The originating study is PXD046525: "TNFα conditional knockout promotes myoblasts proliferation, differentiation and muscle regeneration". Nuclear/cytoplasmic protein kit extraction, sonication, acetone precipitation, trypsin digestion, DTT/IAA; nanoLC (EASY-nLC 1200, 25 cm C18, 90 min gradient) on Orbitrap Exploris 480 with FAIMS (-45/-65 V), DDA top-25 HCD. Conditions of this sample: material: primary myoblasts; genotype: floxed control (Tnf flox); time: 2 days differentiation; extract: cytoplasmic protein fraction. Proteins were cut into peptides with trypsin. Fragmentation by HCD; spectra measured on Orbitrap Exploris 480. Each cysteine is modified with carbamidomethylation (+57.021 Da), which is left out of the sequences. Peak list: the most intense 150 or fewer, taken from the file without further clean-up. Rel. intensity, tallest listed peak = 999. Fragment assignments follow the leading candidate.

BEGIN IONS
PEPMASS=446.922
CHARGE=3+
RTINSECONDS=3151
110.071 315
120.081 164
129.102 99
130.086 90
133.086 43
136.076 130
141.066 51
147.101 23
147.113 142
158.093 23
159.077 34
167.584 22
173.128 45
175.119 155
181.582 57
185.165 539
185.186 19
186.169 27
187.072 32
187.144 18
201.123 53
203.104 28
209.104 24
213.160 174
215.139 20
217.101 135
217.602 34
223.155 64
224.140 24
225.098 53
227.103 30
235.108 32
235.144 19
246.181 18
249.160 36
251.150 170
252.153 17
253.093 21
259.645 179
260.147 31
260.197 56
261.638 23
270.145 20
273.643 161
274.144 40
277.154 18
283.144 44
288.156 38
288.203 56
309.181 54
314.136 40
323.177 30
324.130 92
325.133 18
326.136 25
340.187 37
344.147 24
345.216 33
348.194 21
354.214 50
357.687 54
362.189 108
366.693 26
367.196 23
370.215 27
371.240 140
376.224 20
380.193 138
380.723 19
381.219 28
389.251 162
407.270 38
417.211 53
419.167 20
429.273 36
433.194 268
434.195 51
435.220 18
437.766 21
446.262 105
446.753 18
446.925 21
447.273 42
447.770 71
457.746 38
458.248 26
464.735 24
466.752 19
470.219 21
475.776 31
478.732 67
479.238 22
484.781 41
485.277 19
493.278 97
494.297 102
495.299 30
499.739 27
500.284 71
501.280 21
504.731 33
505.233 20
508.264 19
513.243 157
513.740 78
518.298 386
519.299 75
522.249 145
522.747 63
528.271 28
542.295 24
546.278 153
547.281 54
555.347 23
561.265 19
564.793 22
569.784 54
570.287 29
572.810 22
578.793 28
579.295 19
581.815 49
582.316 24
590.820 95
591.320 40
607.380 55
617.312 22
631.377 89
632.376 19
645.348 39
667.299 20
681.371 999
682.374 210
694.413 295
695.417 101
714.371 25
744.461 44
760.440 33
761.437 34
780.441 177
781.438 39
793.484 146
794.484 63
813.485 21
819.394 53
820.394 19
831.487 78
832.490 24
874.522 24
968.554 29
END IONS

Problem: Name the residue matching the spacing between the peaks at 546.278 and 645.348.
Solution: It works out to 99.070, which fits valine (V) (residue mass 99.068).

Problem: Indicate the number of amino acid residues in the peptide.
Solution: 12 residues.

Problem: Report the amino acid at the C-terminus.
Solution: Lysine, i.e. K.

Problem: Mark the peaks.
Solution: {"147.113": "y1 +K", "260.197": "y2 +L", "407.270": "y3 +F", "494.297": "y4 +S", "607.380": "y5 +L", "694.413": "y6 +S", "793.484": "y7 +V", "225.098": "b2 +HS", "181.582": "b3^2 +H", "433.194": "b4 +A", "217.101": "b4^2", "546.278": "b5 +L", "273.643": "b5^2", "645.348": "b6 +V", "323.177": "b6^2", "366.693": "b7^2 +S", "466.752": "b9^2 +LS", "129.102": "y1-H2O", "130.086": "y1-NH3", "344.147": "b3-H2O", "528.271": "b5-H2O", "714.371": "b7-H2O", "357.687": "b7-H2O^2", "457.746": "b9-H2O^2", "446.925": "prec^3", "270.145": "int SLS-H2O", "288.156": "int SLS", "348.194": "int LSF", "435.220": "int SLSF", "110.071": "imm H", "120.081": "imm F", "217.602": "b4^2 isotope", "274.144": "b5^2 isotope", "367.196": "b7^2 isotope", "434.195": "b4 isotope", "458.248": "b9-H2O^2 isotope", "495.299": "y4 isotope", "547.281": "b5 isotope", "695.417": "y6 isotope", "794.484": "y7 isotope"}

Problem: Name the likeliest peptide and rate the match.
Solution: HSHALVSLSFLK (99%)
Probable co-eluting peptide: HLEINPDHSIIETLR, charge 4, m/z 447.49; its peaks: y1 175.119, b2 251.150, y2 288.203, b3 380.193, y3 389.251, b4 493.278, y5 631.377, y6 744.461, b7 819.394, y8 968.554